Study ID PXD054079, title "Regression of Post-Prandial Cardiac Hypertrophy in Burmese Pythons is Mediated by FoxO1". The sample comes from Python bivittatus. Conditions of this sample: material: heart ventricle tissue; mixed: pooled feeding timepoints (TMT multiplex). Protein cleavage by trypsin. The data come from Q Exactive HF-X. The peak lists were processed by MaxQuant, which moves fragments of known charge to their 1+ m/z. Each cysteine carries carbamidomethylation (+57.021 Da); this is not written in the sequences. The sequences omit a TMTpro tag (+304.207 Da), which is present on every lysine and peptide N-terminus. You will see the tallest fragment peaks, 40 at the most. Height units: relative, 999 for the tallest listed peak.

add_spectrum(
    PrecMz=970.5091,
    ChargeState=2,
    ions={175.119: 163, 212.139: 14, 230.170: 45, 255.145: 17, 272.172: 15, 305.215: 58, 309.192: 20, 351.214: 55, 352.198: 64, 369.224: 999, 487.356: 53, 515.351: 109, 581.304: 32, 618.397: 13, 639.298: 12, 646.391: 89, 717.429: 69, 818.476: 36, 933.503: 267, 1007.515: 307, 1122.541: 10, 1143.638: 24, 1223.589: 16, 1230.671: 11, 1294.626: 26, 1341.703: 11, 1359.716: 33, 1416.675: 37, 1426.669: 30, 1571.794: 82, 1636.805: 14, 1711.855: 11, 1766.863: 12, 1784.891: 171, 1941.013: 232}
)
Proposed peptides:
* PIMATDPLSEPDPPR (confidence 99%)
Calculated monoisotopic mass: 1939.0046 Da | Error: -0.5 ppm | Backbone bonds with an ion: 11 of 14 | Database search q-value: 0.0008 | Protein: Titin (TTN, A0A9F5I8Y1) | Taxon: Python bivittatus
Peak assignments:
y1: 175.119
y2-NH3: 255.145
y2: 272.172
whole tag: 305.215
y3-H2O: 351.214
y3-NH3: 352.198
y3: 369.224
a2: 487.356
b2: 515.351
y5: 581.304
a3: 618.397
y12-NH3++: 639.298
b3: 646.391
b4: 717.429
b5: 818.476
b6: 933.503
y9: 1007.515
y10: 1122.541
b8: 1143.638
y11: 1223.589
b9: 1230.671
y12: 1294.626
b10-H2O: 1341.703
b10: 1359.716
b12: 1571.794